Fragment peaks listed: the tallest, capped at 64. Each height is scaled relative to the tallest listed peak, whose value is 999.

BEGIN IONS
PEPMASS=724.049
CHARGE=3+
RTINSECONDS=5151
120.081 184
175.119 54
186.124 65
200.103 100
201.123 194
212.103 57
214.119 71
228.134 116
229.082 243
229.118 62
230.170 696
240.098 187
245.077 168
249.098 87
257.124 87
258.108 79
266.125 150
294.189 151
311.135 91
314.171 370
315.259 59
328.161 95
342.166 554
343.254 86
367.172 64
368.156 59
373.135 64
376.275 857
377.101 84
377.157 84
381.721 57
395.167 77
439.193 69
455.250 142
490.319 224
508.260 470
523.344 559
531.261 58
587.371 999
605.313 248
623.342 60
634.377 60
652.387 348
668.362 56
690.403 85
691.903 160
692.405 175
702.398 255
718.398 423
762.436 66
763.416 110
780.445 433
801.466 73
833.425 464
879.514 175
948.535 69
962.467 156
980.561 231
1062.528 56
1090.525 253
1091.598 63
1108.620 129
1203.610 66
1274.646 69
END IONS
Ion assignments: 120.08 is imm. F, 229.08 is b2, 230.17 is whole tag, 314.17 is a3, 342.17 is b3, 367.17 is HQT internal, 376.28 is y1, 377.16 is EQH-H2O internal, 381.72 is y4-H2O++, 395.17 is EQH internal, 455.25 is b4, 523.34 is y2, 623.34 is y8++, 634.38 is y3-H2O, 652.39 is y3, 668.36 is b6, 762.44 is y4-H2O, 763.42 is y4-NH3, 780.45 is y4, 879.51 is y5, 980.56 is y6, 1062.53 is b9, 1091.60 is y7-NH3, 1108.62 is y7
Call: [Acetyl]-ADILNVEQHQTVQEFK[TMT6plex]
ID confidence: very strong
Modified residues: acetylation on the N-terminus and a TMT 6/10/11-plex tag on K16
Calculated mass: 2169.1269 Da
Cleavages seen: 12 of 15
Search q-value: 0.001
Residues whose order the peaks leave open: A1-D2, N5-V6, E7-Q8

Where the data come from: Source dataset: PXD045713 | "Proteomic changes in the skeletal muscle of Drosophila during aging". The sample originates from Drosophila melanogaster. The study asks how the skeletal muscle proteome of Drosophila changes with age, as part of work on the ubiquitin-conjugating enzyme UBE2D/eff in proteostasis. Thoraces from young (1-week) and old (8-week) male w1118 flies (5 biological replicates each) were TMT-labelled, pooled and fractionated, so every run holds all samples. Sample details: run type: fraction series; strain: w1118; material: thorax (skeletal muscle), male; mixed conditions: age 1 week and 8 weeks; fraction: 6. Digested with trypsin. MS2 spectra: HCD, acquired on Orbitrap Fusion.